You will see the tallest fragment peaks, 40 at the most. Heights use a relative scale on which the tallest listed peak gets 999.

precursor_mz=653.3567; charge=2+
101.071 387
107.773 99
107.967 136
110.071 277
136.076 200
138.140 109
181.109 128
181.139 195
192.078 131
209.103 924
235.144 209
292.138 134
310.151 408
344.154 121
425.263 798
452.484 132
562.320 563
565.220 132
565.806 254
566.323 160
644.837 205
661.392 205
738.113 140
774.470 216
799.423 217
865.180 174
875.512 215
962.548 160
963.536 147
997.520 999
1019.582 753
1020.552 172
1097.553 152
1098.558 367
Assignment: ASQGSTLVHPFR[Label:13C(6)] (secure)
Modifications: a heavy SILAC label on R12
Monoisotopic mass: 1304.6933 Da
Backbone bonds with an ion: 8 of 11
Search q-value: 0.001
Protein match: Nucleolar protein 14 (NOP14, P78316)
Position in protein: 628-639
Order not shown by the fragments: A1-Q3, P10-F11
Fragment matches: y3 (425.263), y9 (1019.582), y4 (562.320), immonium Q (101.071), immonium H (110.071), y10-NH3^2 (565.806), y6 (774.470), y7 (875.512), precursor-NH3^2 (644.837), y5 (661.392), y1 (181.139), y8 (962.548), b4 (344.154)

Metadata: Species of origin: Homo sapiens. Conditions of this sample: strain: SNU-1; material: cells; health: stomach cancer; fraction: fraction 7. The proteins were cleaved with trypsin. MS instrument: Q Exactive | fragmentation: HCD.